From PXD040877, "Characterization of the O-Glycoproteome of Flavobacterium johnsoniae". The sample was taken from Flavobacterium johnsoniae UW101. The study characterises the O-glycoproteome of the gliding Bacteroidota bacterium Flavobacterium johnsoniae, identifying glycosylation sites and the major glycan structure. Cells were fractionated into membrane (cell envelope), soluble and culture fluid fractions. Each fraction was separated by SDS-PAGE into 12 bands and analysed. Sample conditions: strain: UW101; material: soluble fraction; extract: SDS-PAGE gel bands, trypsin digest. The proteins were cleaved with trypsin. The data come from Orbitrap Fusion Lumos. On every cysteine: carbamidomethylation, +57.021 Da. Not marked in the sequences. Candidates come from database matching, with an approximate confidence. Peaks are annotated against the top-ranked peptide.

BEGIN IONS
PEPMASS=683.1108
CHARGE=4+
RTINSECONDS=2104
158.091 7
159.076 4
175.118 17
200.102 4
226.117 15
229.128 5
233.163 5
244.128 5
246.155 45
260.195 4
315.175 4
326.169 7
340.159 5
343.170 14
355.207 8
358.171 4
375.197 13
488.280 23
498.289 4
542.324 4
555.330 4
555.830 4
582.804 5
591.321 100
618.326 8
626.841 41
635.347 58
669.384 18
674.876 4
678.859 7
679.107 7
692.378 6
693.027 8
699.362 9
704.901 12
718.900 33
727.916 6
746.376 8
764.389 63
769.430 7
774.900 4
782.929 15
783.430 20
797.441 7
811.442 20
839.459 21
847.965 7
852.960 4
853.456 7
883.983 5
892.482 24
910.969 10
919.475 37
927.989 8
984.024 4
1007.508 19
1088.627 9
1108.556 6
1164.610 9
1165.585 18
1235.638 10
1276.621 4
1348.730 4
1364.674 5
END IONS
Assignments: y1 = 175.12 | y2 = 246.16 | y3 = 375.20 | y4 = 488.28 | y5 = 635.35 | y6 = 764.39 | y7 = 892.48 | y8 = 1007.51 | y9 = 1108.56 | y10 = 1165.59 | y12 = 1364.67 | y14^2 = 774.90 | b3 = 343.17 | b6^2 = 355.21 | b10^2 = 591.32 | b11^2 = 626.84 | b13^2 = 718.90 | b14^2 = 782.93 | b15^2 = 811.44 | b17^2 = 919.48 | y1-17 = 158.09 | y2-17 = 229.13 | y3-17 = 358.17 | y5-17 = 618.33 | y6-18 = 746.38 | b6-17 = 692.38 | b10-17 = 1164.61 | b10-17^2 = 582.80 | b11-17 = 1235.64 | b12-17 = 1348.73 | b16-18^2 = 852.96 | b16-17^2 = 853.46 | b17-17^2 = 910.97 | a2 = 159.08 | a3 = 315.18 | p-17^4 = 678.86 | int. AQ = 200.10 | int. DK = 244.13 | int. PLD = 326.17 | p-17^4 13C = 679.11 | b14^2 13C = 783.43
Ranked matches:
1. GERPLRFPLDAIAQGTDKEFIEAR	firm, 99%
Calculated mass: 2728.4297 Da
Error: -5.7 ppm
Matched intensity: 80%
Bond coverage: 16 of 23
Protein: Short-chain dehydrogenase/reductase SDR (Fjoh_3192, A5FF05)
Organism: Flavobacterium johnsoniae
Observed mass: 2728.414 Da
Residues whose order the peaks leave open: G1-R3, P4-R6, F7-D10